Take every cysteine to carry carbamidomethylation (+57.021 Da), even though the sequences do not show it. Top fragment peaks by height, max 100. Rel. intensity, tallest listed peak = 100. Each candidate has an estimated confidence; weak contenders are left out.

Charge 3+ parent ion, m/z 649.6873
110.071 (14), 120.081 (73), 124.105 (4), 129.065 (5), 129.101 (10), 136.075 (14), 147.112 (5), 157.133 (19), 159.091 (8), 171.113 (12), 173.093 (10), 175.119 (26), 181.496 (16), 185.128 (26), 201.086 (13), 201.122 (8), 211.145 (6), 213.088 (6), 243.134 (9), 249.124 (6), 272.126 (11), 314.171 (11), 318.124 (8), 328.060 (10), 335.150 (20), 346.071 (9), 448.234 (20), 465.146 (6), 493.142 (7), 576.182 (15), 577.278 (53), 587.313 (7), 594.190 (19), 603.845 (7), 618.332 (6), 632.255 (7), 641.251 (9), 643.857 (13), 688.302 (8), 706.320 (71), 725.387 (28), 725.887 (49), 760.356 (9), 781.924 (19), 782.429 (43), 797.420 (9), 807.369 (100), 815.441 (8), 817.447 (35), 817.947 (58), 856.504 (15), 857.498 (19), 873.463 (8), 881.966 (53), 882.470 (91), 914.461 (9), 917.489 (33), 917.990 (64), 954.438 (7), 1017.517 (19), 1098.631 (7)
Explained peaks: {"175.119": "y1+", "618.332": "y5+", "1017.517": "y9+", "587.313": "y10++", "643.857": "y11++", "725.387": "y12++", "781.924": "y13++", "817.447": "y14++", "881.966": "y15++", "917.489": "y16++", "185.128": "b2+", "314.171": "b3+", "873.463": "y15-NH3++", "157.133": "a2+", "272.126": "AEA internal", "136.075": "imm(Y)", "159.091": "imm(W)", "725.887": "y12++ 13C", "817.947": "y14++ 13C", "882.470": "y15++ 13C", "917.990": "y16++ 13C"}
Suggested sequence: IAEALYIRPNSTWASVR
Estimated probability: 99%
Could also be: n/a
Mods: none
Precursor mass error: +1.4 ppm
Cleavages seen: 10 of 16
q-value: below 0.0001
Protein: Uncharacterized protein (TGME49_266435, S8G7E2)
Location: 2304-2320
Observed mass: 1946.040 Da
Order not fixed by the main ion series: P9-T12, W13-V16

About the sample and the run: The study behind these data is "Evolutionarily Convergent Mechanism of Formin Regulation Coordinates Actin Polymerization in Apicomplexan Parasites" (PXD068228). Organism(s): Toxoplasma gondii ME49. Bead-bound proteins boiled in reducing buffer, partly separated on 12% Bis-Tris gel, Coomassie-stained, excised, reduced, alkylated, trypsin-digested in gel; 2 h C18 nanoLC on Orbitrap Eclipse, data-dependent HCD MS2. Sample details: strain: ME49; extract: in-gel tryptic digest. The digest was prepared with trypsin. The spectra were recorded on Orbitrap Eclipse.